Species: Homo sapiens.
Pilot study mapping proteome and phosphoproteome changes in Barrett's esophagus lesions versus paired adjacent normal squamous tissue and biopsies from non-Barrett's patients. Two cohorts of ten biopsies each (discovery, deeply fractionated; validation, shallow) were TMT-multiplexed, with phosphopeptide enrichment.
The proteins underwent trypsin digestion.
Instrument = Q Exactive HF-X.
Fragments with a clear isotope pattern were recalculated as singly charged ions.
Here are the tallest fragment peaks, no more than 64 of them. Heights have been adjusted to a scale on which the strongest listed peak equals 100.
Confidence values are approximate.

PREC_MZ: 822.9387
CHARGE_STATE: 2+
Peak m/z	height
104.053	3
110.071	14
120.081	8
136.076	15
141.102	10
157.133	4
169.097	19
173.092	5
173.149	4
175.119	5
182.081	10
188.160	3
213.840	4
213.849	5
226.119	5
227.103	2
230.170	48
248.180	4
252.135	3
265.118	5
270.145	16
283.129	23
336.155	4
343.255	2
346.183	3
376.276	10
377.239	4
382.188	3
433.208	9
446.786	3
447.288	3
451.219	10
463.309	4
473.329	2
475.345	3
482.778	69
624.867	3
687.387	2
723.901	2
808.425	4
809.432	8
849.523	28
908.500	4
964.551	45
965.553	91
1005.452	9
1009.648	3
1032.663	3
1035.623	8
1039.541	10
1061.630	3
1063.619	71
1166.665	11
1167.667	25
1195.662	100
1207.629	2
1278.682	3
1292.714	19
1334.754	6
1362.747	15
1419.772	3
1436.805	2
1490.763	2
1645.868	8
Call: [TMT6plex]-FK[TMT6plex]DDVMPATY
Confidence: firm, 99%
Mods: a TMT 6/10/11-plex tag on the N-terminus and a TMT 6/10/11-plex tag on K2
Calculated mass: 1643.8635 Da
Precursor error: -0.4 ppm
Matched intensity: 40%
Bonds covered: 7 of 9
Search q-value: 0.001
Source protein: Transmembrane 9 superfamily member 3 (TM9SF3, Q9HD45)
Residues: 98-107
Species: Homo sapiens
Termini: one end was not made by the enzyme
Order taken from the database: K2-D3, P7-A8
Peak identities: y1 182.081 | y2 283.129 | y4 451.219 | b1 377.239 | b3 849.523 | b4 964.551 | b5 1063.619 | b8 1362.747 | y2-H2O 265.118 | y3-H2O 336.155 | y4-H2O 433.208 | a5 1035.623 | a8 1334.754 | internal-PAT-H2O 252.135 | internal-PAT 270.145 | internal-K[TMT6plex]DDV 687.387 | Imm-M 104.053 | Imm-F 120.081 | Imm-Y 136.076 | intact tag 230.170